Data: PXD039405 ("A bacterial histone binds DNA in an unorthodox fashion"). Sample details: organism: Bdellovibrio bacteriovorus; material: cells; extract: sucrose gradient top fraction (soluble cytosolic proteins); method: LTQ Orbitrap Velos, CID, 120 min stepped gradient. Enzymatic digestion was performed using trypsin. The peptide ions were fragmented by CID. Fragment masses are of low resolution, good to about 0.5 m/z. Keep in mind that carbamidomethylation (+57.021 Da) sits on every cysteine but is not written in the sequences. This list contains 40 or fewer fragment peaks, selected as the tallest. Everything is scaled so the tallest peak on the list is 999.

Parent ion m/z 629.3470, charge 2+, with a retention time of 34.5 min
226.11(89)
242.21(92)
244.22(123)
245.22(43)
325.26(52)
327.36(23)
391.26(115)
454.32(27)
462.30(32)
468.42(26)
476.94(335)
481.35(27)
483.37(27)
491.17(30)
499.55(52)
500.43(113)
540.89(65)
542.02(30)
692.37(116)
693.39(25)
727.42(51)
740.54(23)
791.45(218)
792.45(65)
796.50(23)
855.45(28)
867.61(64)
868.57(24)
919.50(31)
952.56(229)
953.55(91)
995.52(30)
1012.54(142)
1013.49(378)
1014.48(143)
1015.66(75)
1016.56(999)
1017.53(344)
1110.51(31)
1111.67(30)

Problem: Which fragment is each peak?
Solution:
| m/z | ion |
|---|---|
| 1016.56 | y9 |
| 1017.53 | y9+i |
| 791.45 | y7 |
| 692.37 | y6 |
| 391.26 | y3 |
| 242.21 | b2 |
| 792.45 | y7+i |
| 867.61 | b8 |
| 462.30 | y4 |
| 919.50 | y8 |
| 1111.67 | b10 |
| 693.39 | y6+i |
| 868.57 | b8+i |
| 796.50 | b7 |

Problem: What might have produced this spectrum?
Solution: IKPQVETAPM[Oxidation]K - very high, 98%

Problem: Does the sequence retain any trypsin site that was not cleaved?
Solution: Missed sites: 0.